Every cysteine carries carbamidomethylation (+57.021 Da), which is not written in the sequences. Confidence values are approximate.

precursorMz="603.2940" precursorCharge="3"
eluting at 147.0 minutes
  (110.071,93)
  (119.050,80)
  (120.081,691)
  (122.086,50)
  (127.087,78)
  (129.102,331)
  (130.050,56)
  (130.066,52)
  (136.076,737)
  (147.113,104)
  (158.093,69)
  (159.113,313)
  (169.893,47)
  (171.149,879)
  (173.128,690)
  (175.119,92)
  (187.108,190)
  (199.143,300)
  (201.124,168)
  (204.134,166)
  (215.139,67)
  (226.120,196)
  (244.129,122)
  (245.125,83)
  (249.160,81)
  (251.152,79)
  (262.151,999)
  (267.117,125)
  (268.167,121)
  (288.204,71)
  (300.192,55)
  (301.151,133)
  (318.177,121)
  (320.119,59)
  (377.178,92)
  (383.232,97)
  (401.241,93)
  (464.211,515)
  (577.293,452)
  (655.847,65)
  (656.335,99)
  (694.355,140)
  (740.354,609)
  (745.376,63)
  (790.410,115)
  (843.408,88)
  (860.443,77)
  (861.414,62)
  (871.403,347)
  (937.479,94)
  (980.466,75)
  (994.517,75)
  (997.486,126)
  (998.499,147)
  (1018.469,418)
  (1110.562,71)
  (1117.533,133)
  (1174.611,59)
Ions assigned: y1 +R 175.119 | y2 +S 262.151 | y3 +D 377.178 | y4 +S 464.211 | y5 +L 577.293 | y6 +Y 740.354 | y7 +M 871.403 | y8 +F 1018.469 | y9 +V 1117.533 | b2 +[+43.0058]-SL 244.129 | b3 +G 301.151 | b7 790.410 | b8 +F 937.479 | y1-NH3 158.093 | y2-NH3 245.125 | b2-H2O 226.120 | internal LS-CO 173.128 | internal LS 201.124 | imm(F) 120.081 | imm(Y) 136.076
Possible sequences:
1. [+43.0058]-SLGFDKVFMYLSDSR - 90%
Matched intensity: 58% | Backbone bonds with an ion: 11 of 14 | Precursor neutral mass: 1806.860 Da

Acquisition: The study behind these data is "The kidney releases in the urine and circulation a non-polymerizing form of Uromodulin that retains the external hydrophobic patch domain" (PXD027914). The sample derives from Homo sapiens. Peptides were produced with trypsin as the protease. Fragmentation technique: HCD.